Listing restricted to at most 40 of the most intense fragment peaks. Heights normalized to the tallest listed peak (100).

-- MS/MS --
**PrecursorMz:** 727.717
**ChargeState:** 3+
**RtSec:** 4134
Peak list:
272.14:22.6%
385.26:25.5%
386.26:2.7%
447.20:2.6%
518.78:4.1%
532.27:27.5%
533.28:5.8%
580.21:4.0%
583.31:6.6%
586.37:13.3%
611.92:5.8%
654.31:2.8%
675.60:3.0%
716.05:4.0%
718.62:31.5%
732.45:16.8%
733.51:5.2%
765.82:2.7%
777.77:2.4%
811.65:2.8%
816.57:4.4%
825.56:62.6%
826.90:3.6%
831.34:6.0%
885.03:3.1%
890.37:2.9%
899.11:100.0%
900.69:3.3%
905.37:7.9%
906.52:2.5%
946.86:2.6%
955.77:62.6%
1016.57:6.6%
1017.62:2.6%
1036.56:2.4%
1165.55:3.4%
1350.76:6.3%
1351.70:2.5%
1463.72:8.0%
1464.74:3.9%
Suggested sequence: [+229.1629]-GSLVFGDMEGQIWFLPR
Confidence: 0.99
Calculated mass: 2180.1291 Da
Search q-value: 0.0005
Measured neutral mass: 2180.129 Da
Residues whose order the peaks leave open: G1-V4, F5-D7, P16-R17
Matched peaks:
y2: 272.14
y3: 385.26
y3 M+1: 386.26
b8++: 518.78
y4: 532.27
y4 M+1: 533.28
b9++: 583.31
b4: 586.37
b10++: 611.92
y5: 718.62
b12++: 732.45
b13-H2O++: 816.57
b13++: 825.56
y6: 831.34
b14++: 899.11
b7: 905.37
b7 M+1: 906.52
b15++: 955.77
y8: 1016.57
y8 M+1: 1017.62
b8: 1036.56
b9: 1165.55
b11: 1350.76
b11 M+1: 1351.70
b12: 1463.72
b12 M+1: 1464.74

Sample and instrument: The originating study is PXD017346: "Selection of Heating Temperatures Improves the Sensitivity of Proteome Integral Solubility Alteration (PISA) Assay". The specimen is from Homo sapiens. Experimental condition: material: cell line lysate. Digestion protease: trypsin. Spectra from Orbitrap Fusion, fragmentation method CID. Fragments were measured at unit resolution, so match them within 0.5 m/z.